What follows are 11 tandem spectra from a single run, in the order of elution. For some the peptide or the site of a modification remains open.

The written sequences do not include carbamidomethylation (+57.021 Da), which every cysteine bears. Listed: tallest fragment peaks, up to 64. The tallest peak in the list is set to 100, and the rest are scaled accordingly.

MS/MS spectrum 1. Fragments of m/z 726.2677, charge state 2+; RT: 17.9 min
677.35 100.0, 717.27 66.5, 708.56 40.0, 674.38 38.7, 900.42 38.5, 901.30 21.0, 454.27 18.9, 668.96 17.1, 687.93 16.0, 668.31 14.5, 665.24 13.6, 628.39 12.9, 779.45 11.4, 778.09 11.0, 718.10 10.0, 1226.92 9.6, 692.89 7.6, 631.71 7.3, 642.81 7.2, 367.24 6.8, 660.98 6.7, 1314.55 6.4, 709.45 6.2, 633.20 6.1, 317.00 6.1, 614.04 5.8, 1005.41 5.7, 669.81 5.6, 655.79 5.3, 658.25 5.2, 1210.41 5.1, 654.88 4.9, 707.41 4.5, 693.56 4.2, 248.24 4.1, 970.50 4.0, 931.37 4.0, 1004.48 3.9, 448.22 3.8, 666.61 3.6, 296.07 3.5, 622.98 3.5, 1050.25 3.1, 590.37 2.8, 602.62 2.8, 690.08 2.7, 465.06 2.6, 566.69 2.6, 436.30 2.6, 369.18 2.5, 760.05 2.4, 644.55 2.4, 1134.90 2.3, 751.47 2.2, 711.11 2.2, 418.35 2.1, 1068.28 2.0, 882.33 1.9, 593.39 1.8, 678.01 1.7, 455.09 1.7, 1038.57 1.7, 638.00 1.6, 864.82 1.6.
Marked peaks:
y_4 448.22
y_6 674.38
y_8 900.42
y_11 1314.55
b_6 778.09
b_8 1004.48
y_8-H2O 882.33
y_10-NH3 1210.41
b_3-H2O 367.24
b_4-H3PO4 454.27
b_11-H3PO4++ 590.37
precursor-H3PO4++ 677.35
precursor-H2O++ 717.27
b_4-H3PO4 isotope 455.09
y_8 isotope 901.30
Shortlist:
1. HSCS[Phospho]PEPEEGSR: high, 90%
2. HS[Phospho]CSPEPEEGSR: very low, 10%

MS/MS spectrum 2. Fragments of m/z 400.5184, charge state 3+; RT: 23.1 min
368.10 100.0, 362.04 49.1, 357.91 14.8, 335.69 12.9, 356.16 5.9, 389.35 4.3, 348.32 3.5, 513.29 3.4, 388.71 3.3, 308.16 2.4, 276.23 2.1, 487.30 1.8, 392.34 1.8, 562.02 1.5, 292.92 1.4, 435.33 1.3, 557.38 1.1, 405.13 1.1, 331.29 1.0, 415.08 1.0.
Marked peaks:
y_2 276.23
y_3 389.35
y_5++ 308.16
b_5-H3PO4 487.30
precursor-H3PO4+++ 368.10
Shortlist:
1. SSRSS[Phospho]PELTR: moderate, 70%
2. SSRS[Phospho]SPELTR: very low, 25%

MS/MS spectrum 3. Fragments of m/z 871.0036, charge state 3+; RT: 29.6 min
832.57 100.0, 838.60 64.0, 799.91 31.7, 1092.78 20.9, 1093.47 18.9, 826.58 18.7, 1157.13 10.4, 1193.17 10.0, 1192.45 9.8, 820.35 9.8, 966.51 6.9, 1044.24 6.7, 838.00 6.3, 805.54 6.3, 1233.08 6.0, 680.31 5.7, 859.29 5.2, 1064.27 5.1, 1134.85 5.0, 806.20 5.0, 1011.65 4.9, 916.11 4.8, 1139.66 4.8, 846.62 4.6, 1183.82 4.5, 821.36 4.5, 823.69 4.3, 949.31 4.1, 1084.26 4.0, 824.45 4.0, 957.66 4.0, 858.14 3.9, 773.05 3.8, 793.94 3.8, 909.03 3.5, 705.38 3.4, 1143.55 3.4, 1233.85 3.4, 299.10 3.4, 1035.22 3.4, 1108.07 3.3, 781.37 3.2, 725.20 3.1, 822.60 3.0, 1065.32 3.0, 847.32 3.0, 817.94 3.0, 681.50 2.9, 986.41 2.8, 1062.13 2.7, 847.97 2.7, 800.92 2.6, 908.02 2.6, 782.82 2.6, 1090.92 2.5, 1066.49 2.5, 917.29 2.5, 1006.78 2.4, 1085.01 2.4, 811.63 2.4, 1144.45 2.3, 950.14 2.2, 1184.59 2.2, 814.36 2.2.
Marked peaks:
y_7 820.35
y_8 949.31
y_9 1064.27
y_10 1193.17
y_19++ 1092.78
y_20++ 1157.13
y_21++ 1192.45
b_3 299.10
b_7 680.31
b_8 781.37
y_21-H3PO4++ 1143.55
b_14-H3PO4++ 725.20
b_15-H3PO4++ 782.82
b_16-H3PO4++ 847.32
b_20-H3PO4++ 1090.92
precursor-H3PO4+++ 838.60
b_7 isotope 681.50
y_7 isotope 821.36
y_8 isotope 950.14
y_9 isotope 1065.32
Shortlist:
1. NLAKPGVTSTS[Phospho]DS[Phospho]EDEDDQEGEK: low, 40%
2. NLAKPGVTST[Phospho]S[Phospho]DSEDEDDQEGEK: very low, 15%
3. NLAKPGVTST[Phospho]SDS[Phospho]EDEDDQEGEK: very low, 10%
4. NLAKPGVTS[Phospho]TS[Phospho]DSEDEDDQEGEK: very low, 10%
5. other: very low, 25%

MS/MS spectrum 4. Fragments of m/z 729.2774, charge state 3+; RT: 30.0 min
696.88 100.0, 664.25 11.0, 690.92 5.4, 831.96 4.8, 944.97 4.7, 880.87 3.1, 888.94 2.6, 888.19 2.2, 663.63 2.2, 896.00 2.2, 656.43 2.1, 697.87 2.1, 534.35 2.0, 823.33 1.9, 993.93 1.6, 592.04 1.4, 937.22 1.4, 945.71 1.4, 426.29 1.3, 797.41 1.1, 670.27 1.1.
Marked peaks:
y_8++ 534.35
y_13++ 880.87
b_4 426.29
y_11-H3PO4++ 690.92
y_13-H3PO4++ 831.96
y_14-H3PO4++ 888.19
y_15-H3PO4++ 944.97
precursor-H3PO4+++ 696.88
Shortlist:
1. AKILS[Phospho]DS[Phospho]EDCEEKCGER: high, 90%

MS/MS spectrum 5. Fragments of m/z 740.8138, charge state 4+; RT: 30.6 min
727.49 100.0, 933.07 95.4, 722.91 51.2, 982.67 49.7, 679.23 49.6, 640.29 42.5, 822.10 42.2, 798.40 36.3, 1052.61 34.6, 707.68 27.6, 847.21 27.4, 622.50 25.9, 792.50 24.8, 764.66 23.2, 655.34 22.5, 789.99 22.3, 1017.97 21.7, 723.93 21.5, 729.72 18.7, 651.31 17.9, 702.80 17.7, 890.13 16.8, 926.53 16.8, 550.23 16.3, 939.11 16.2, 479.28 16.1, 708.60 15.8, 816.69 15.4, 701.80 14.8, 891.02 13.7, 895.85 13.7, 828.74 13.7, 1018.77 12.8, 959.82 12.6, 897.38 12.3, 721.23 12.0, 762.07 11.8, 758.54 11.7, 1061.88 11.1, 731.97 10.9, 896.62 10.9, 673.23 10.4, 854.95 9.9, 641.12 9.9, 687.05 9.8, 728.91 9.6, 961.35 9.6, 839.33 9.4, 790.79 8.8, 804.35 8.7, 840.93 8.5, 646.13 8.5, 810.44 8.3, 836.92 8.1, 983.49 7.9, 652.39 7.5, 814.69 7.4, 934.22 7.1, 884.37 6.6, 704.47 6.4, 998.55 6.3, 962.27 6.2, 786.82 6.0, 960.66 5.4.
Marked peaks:
y_4 479.28
y_5 550.23
y_6 651.31
y_8 839.33
y_9 926.53
b_17++ 897.38
b_18++ 933.07
b_19++ 982.67
b_20++ 1017.97
b_20+++ 679.23
b_21-H2O++ 1052.61
b_7-H2O or y_7-NH3 721.23
y_6 isotope 652.39
Shortlist:
1. AGEKGES[Phospho]PACSDHESGNAVASTSTAGFQK: moderate, 70%
2. AGEKGESPACS[Phospho]DHESGNAVASTSTAGFQK: very low, 10%
3. AGEKGESPACSDHES[Phospho]GNAVASTSTAGFQK: very low, 10%

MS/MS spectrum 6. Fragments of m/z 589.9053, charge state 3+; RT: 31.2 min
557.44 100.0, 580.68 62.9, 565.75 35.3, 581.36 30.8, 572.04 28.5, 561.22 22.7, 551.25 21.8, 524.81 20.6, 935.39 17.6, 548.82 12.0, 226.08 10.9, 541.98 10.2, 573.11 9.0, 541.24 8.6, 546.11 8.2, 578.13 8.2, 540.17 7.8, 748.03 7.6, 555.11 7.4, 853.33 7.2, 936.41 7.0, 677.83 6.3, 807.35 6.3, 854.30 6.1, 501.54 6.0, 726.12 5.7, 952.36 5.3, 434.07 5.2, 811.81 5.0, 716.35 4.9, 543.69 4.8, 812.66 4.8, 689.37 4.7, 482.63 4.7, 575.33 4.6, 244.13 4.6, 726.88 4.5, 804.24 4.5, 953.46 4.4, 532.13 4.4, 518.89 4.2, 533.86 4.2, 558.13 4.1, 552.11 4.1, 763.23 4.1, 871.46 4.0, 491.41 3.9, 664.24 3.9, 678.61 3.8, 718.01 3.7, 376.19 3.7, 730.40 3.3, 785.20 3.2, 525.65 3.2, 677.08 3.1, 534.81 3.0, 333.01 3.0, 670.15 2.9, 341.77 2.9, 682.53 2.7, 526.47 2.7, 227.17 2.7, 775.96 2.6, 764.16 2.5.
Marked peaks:
y_5 561.22
y_6 689.37
y_9++ 543.69
b_2 244.13
b_8++ 540.17
b_2-H2O 226.08
b_5-H2O 664.24
b_6-H3PO4++ 376.19
b_8-H3PO4++ 491.41
b_9-H3PO4++ 555.11
b_13+++ or y_13-H2O+++ 541.24
precursor-H3PO4+++ 557.44
Shortlist:
1. KDRS[Phospho]DS[Phospho]DDQMLVAK: very high, 99%

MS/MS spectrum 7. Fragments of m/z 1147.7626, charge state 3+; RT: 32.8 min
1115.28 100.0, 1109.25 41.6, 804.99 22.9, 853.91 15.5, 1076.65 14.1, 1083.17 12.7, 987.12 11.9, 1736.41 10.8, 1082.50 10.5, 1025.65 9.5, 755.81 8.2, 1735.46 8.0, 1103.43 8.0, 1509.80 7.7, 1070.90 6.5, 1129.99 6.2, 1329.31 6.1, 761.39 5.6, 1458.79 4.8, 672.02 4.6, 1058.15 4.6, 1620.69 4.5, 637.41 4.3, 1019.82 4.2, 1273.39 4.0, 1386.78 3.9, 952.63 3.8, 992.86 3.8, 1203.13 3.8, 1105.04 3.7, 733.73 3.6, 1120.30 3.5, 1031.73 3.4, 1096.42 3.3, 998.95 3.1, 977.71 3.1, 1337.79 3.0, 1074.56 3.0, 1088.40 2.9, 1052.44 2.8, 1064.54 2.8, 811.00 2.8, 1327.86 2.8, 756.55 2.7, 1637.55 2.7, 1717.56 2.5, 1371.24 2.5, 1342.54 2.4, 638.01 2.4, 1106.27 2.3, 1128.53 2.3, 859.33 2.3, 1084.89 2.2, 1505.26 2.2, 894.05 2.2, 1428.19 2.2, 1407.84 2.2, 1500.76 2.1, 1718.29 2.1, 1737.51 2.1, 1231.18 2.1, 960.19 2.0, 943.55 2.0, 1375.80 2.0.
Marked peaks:
y_14++ 853.91
y_24++ 1386.78
b_16 1620.69
b_16++ 811.00
b_17 1735.46
y_11-H3PO4++ 637.41
y_14-H3PO4++ 804.99
y_20-H3PO4++ 1129.99
y_26-H3PO4++ 1458.79
y_28-H3PO4+++ 1025.65
b_20-H3PO4++ 987.12
b_22-H3PO4++ 1070.90
precursor-H3PO4+++ 1115.28
Shortlist:
1. GPDGTLENGEDHGPEDDPAS[Phospho]PASTEDEHYS[Phospho]R: low, 45%
2. GPDGTLENGEDHGPEDDPAS[Phospho]PAS[Phospho]TEDEHYSR: very low, 25%
3. GPDGTLENGEDHGPEDDPAS[Phospho]PAST[Phospho]EDEHYSR: very low, 15%
4. other: very low, 15%

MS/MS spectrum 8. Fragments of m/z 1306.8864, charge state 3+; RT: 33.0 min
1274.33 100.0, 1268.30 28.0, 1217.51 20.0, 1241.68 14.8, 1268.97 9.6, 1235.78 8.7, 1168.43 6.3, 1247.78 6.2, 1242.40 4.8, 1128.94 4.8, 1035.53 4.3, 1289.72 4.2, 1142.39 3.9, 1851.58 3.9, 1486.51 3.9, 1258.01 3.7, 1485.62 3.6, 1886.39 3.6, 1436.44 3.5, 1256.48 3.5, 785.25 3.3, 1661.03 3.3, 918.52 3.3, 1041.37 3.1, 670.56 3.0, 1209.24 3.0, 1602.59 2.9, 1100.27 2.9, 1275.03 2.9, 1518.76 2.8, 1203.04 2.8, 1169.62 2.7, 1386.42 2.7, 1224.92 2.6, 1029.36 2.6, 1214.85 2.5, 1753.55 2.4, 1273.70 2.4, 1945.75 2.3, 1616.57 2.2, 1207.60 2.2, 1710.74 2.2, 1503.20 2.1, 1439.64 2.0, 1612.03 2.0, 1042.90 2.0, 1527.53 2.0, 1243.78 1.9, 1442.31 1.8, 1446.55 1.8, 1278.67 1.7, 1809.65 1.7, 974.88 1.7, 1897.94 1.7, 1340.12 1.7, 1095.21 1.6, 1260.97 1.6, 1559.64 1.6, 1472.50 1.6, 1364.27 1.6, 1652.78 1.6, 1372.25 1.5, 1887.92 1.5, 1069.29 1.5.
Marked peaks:
y_8 1029.36
y_9 1100.27
y_21++ 1217.51
y_25++ 1439.64
b_8 785.25
b_10 1041.37
b_11 1142.39
b_14 1485.62
y_21-H3PO4++ 1168.43
y_22-H3PO4++ 1224.92
y_27-H3PO4++ 1518.76
b_24-H2O++ 1268.97
precursor-H3PO4+++ 1274.33
b_14 isotope 1486.51
Shortlist:
1. GKQADVADQQTTELPAENGETENQS[Phospho]PAS[Phospho]EEEKEAK: moderate, 70%
2. GKQADVADQQTTELPAENGET[Phospho]ENQS[Phospho]PASEEEKEAK: very low, 10%
3. GKQADVADQQTTELPAENGET[Phospho]ENQSPAS[Phospho]EEEKEAK: very low, 5%

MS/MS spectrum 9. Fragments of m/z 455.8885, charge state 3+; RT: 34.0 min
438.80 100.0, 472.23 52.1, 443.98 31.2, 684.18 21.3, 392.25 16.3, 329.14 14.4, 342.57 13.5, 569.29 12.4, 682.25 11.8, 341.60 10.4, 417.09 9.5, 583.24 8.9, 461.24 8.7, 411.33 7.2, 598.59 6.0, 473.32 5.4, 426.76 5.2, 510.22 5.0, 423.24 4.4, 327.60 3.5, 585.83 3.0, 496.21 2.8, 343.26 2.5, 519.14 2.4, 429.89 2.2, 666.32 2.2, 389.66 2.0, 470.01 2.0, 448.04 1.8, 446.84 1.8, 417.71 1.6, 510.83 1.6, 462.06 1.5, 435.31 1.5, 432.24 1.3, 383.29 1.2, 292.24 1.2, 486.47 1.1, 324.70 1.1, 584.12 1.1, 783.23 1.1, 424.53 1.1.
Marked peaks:
y_3 329.14
y_4 496.21
y_5 583.24
y_6 684.18
y_6++ 342.57
b_4 472.23
b_5 569.29
b_6 682.25
b_6++ 341.60
b_7++ 392.25
y_6-H2O 666.32
y_8-H2O++ 438.80
b_8-H2O++ 426.76
b_9-H2O++ 510.22
b_4 isotope 473.32
y_5 isotope 584.12
Shortlist:
1. RISDPLTSS[Phospho]PGR: high, 85%
2. RISDPLTS[Phospho]SPGR: very low, 10%

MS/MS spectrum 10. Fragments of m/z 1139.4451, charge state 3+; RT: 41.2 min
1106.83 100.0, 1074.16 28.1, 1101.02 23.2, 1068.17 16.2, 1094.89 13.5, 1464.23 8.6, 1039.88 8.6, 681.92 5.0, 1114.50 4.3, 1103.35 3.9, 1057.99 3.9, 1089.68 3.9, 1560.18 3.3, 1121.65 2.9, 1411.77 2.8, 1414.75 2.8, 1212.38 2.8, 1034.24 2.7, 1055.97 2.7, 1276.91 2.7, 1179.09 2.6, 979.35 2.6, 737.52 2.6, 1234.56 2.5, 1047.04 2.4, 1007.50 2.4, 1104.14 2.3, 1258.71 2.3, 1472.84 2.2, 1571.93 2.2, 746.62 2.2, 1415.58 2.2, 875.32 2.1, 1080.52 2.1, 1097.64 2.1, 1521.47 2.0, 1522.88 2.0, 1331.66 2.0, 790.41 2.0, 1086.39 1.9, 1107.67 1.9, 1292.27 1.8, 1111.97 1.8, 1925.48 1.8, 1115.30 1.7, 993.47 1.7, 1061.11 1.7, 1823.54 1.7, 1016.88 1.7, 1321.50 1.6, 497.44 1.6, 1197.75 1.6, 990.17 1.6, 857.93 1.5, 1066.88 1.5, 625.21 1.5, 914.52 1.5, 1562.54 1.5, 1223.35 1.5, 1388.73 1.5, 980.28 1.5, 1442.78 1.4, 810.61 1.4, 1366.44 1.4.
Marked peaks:
y_11 1121.65
y_13++ 681.92
y_14++ 746.62
y_19++ 1039.88
y_26++ 1464.23
y_27++ 1521.47
b_22++ 1212.38
b_23++ 1276.91
b_29++ 1571.93
y_11-H2O 1103.35
y_20-H2O++ 1094.89
y_27-H3PO4++ 1472.84
b_29-H3PO4++ 1522.88
precursor-H3PO4+++ 1106.83
Shortlist:
1. AESSDS[Phospho]GAES[Phospho]EEEEAQEELKGAEQSGSDDKK: high, 85%
2. other: very low, 15%

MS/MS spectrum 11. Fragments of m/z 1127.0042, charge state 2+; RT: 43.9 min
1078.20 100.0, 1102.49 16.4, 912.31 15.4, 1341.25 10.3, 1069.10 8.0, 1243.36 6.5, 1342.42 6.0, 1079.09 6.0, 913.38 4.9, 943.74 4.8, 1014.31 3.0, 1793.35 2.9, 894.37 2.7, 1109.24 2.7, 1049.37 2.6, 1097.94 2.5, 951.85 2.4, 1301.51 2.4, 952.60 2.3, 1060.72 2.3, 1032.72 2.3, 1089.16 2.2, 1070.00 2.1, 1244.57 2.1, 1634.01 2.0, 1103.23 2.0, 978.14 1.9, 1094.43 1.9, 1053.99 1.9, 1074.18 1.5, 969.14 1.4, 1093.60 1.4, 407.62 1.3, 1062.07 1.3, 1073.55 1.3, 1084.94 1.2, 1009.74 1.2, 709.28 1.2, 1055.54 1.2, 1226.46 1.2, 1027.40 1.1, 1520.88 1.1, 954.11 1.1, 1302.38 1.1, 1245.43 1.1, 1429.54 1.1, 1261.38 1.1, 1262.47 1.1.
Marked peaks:
y_9 912.31
y_17++ 943.74
b_11 1341.25
b_15 1793.35
y_9-H2O 894.37
b_11-H3PO4 1243.36
precursor-H3PO4++ 1078.20
y_9 isotope 913.38
b_11 isotope 1342.42
Shortlist:
1. SIS[Phospho]HDSVFCLDPEPEKGAGK: low, 50%
2. S[Phospho]ISHDSVFCLDPEPEKGAGK: very low, 30%
3. other: very low, 20%

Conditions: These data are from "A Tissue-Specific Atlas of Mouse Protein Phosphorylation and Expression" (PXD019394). Taxon: Mus musculus. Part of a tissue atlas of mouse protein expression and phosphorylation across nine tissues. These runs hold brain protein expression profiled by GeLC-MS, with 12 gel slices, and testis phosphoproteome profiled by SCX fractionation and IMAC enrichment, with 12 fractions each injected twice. Proteins were subjected to digestion with trypsin. Instrument: LTQ Orbitrap (fragmentation by CID). MS2 resolution: low (0.5 m/z tolerance).